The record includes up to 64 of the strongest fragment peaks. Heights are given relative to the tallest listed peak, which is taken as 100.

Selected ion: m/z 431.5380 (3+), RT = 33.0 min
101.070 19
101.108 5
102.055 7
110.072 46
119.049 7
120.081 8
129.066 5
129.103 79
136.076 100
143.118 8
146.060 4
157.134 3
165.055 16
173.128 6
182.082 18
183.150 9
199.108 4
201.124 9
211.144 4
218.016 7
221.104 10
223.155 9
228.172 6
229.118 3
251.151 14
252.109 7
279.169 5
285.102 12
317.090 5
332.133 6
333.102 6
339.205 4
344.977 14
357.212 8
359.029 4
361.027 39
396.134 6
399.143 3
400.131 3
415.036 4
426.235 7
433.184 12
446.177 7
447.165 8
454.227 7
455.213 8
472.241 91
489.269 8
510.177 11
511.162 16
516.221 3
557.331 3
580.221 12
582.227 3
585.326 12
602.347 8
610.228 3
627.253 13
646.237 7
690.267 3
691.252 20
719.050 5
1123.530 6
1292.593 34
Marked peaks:
ion	m/z
y1 +Y	182.082
y3 +HN	433.184
y4 +M[Oxidation]	580.221
b2 +KV	228.172
b3 +E	357.212
b4 +D	472.241
b5 +I	585.326
y4-CH4SO	516.221
y5-NH3	691.252
b2-NH3	211.144
b3-H2O	339.205
b4-H2O	454.227
b4-NH3	455.213
a1	101.108
a5	557.331
p	1292.593
int. VE-CO	201.124
int. VE	229.118
int. HN	252.109
int. M[Oxidation]H	285.102
int. M[Oxidation]HN	399.143
Imm-Q	101.070
Imm-E	102.055
Imm-H	110.072
Imm-Y	136.076
Top candidate: KVEDIQM[Oxidation]HNY
Conf.: almost certain, 99%
Also possible: none
Modifications: oxidation on M7
Precursor mass error: +4.2 ppm
Explained intensity: 54%
Backbone bonds with an ion: 7 of 9
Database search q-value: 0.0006
Protein match: Nuclear receptor subfamily 4 group A member 2 (NR4A2, P43354)
Neutral mass: 1291.592 Da

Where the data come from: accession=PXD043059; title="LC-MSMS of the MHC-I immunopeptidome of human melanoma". Taxon: Homo sapiens. Recorded for this sample: extract: MHC class I immunoprecipitated peptides. Proteolytic digestion was not part of the sample preparation. Spectra were acquired on orbitrap.